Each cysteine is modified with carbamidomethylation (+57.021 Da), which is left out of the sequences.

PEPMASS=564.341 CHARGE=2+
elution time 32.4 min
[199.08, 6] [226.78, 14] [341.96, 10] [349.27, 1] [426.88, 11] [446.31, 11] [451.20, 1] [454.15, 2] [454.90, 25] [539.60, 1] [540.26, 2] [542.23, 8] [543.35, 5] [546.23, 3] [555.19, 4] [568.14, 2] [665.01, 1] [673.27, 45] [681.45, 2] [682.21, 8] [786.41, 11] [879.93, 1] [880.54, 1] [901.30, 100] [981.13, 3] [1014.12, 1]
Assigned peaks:
a2	199.08
b2	226.78
b3	341.96
a4	426.88
y4	446.31
b4	454.90
y5-H2O	542.23
precursor-H2O²⁺	555.19
b5	568.14
y6	673.27
b6	682.21
y7	786.41
y8	901.30
b9	981.13
Peptide matches:
  LIDIINPTTK (99%)
Modified residues: none | Formula: C51H90N12O16 | Matched intensity: 92% | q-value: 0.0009 | Protein match: Small ribosomal subunit protein uS10 (rpsJ, A0A2T5IPA1) | Position in protein: 73-82 | Organism: Trichococcus patagoniensis | Precursor neutral mass: 1126.667 Da | Order not fixed by the main ion series: P7-T9

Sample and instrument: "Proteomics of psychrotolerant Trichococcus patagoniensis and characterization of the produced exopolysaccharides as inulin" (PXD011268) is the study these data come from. The origin of the sample is Trichococcus patagoniensis. The sample: strain: DSM 18806T; material: cells; treatment: growth at 30 °C; extract: French press lysate, in-gel tryptic digest; fraction: gel slice d. The enzyme used for digestion was trypsin. Instrument: LTQ Orbitrap, CID. Fragment tolerance: 0.5 m/z.